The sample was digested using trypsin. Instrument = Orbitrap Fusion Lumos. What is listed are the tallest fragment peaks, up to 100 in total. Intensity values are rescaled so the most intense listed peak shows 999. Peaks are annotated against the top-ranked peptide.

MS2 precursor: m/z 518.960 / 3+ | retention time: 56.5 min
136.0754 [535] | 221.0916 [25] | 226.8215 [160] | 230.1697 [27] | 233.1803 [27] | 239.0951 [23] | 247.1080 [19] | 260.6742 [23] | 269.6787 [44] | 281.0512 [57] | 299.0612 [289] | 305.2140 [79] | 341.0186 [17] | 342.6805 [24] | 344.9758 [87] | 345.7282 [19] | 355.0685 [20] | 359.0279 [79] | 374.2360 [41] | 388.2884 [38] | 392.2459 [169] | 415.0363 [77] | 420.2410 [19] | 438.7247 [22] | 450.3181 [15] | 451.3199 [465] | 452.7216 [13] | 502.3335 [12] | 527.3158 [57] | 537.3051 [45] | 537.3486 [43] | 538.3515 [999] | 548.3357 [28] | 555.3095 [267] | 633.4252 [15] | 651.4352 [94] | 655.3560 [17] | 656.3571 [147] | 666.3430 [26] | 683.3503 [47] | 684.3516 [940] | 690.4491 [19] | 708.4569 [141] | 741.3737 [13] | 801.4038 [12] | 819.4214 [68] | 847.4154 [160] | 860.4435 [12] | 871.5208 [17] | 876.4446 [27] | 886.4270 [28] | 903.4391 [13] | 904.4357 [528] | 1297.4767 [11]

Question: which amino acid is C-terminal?
Lysine [K].

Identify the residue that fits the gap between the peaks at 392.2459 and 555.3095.
Difference 163.0636, in line with tyrosine (Y) (residue mass 163.0633).

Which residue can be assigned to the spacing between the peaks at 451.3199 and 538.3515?
The difference is 87.0316, which corresponds to serine (S), residue mass 87.0320.

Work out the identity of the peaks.
451.3199 is y1 +K(tmtpro), 538.3515 is y2 +S, 269.6787 is y2++, 651.4352 is y3 +L, 708.4569 is y4 +G, 871.5208 is y5 +Y, 392.2459 is b1 +(tmtpro)-S, 555.3095 is b2 +Y, 684.3516 is b3 +E, 847.4154 is b4 +Y, 904.4357 is b5 +G, 260.6742 is y2-H2O++, 633.4252 is y3-H2O, 690.4491 is y4-H2O, 345.7282 is y4-H2O++, 666.3430 is b3-H2O, 886.4270 is b5-H2O, 527.3158 is a2, 656.3571 is a3, 819.4214 is a4, 876.4446 is a5, 221.0916 is internal-YG, 136.0754 is Imm-Y, 305.2140 is whole tag

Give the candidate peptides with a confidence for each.
1. (tmtpro)-SYEYGLSK(tmtpro) - 0.99

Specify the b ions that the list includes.
b1, b2, b3, b4 and b5.

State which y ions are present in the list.
y1, y2, y3, y4 and y5.

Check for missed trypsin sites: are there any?
None present.